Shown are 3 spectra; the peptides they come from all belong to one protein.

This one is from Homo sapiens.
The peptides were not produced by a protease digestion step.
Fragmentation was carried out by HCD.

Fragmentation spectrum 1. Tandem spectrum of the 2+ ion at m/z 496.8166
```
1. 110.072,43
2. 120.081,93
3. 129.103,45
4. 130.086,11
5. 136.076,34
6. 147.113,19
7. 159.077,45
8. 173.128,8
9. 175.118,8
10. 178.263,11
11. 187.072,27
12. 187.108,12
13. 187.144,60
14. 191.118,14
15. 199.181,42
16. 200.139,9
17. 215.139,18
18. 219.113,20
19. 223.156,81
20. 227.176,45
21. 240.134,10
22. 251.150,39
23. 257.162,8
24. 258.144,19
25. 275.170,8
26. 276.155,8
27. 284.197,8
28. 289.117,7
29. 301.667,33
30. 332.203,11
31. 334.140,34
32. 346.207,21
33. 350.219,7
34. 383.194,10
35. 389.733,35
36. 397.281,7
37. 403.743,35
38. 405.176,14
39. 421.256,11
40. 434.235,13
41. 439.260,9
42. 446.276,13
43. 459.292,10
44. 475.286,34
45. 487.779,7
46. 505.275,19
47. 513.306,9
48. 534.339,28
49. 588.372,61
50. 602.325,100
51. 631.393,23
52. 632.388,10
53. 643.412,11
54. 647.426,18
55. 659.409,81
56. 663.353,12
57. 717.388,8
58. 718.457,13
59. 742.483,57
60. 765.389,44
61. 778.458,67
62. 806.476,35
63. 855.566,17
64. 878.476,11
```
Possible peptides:
#1 HIVALIAQK (0.99)
Ion assignments:
y1+	147.113
y2+	275.170
y3+	346.207
y4+	459.292
y6+	643.412
y7+	742.483
y8+	855.566
b2+	251.150
b3+	350.219
b4+	421.256
b5+	534.339
b6+	647.426
b7+	718.457
y1-H2O+	129.103
y1-NH3+	130.086
y2-H2O+	257.162
y2-NH3+	258.144
b3-H2O+	332.203
a2+	223.156
IVA internal	284.197
IVAL internal	397.281
H immonium	110.072
Likely co-fragmented peptide: DAFALAKEK (2+), giving b2+ 187.072, y2+ 276.155, b3+ 334.140, b4+ 405.176, y4+ 475.286, y5+ 588.372, y6+ 659.409, b7+ 717.388, y7+ 806.476

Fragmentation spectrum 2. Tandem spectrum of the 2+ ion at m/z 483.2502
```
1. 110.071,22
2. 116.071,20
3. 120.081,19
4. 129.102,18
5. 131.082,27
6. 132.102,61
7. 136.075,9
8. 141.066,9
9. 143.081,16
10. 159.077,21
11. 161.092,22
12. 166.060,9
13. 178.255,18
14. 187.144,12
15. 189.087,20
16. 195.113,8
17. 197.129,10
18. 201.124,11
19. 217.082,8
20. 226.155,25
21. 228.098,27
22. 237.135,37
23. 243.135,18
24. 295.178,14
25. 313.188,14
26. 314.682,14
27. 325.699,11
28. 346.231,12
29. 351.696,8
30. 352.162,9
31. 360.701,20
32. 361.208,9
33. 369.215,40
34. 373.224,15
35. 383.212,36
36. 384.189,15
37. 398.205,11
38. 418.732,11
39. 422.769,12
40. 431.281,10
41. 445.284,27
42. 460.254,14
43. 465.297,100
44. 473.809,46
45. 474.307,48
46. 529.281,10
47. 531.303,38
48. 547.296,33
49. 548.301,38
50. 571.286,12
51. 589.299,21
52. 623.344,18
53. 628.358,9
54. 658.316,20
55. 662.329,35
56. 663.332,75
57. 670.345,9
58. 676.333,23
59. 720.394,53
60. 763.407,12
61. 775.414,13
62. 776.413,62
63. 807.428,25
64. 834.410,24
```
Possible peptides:
#1 ASSPKFSEL (0.98)
Ion assignments:
y1+	132.102
y5+	623.344
y6+	720.394
y6++	360.701
y7+	807.428
b2+	159.077
b8+	834.410
y2-H2O+	243.135
y6-H2O++	351.696
b2-H2O+	141.066
b3-H2O+	228.098
a2+	131.082
SPK-H2O internal	295.178
SPK internal	313.188
PKF internal	373.224
SPKF internal	460.254
PKFSE internal	589.299
F immonium	120.081

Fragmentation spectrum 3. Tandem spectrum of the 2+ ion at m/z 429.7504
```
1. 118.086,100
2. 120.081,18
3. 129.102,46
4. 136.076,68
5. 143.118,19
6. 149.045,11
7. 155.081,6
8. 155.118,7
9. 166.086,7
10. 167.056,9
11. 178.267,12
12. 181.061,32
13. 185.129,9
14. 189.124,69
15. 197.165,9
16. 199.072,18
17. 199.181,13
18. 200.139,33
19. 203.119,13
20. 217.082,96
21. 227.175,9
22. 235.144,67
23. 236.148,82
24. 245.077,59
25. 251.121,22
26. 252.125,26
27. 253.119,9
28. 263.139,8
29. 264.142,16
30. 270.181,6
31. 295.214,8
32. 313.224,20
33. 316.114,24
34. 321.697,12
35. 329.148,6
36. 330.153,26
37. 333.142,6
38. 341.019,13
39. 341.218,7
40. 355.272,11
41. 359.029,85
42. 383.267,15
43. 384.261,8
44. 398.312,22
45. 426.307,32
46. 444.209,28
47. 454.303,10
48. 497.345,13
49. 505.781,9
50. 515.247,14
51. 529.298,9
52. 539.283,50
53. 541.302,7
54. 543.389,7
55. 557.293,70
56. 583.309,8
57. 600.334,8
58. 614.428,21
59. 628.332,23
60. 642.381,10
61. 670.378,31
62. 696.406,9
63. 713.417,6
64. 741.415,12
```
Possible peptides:
#1 DEAKLIAV (0.99)
Ion assignments:
y1+	118.086
y2+	189.124
y5+	543.389
y6+	614.428
b2+	245.077
b3+	316.114
b4+	444.209
b5+	557.293
b6+	670.378
b7+	741.415
b5-H2O+	539.283
a2+	217.082
a5+	529.298
a6+	642.381
a7+	713.417
AKL internal	313.224
KLI internal	355.272
AKLI internal	426.307

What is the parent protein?
Cytoskeleton-associated protein 5 (CKAP5, Q14008).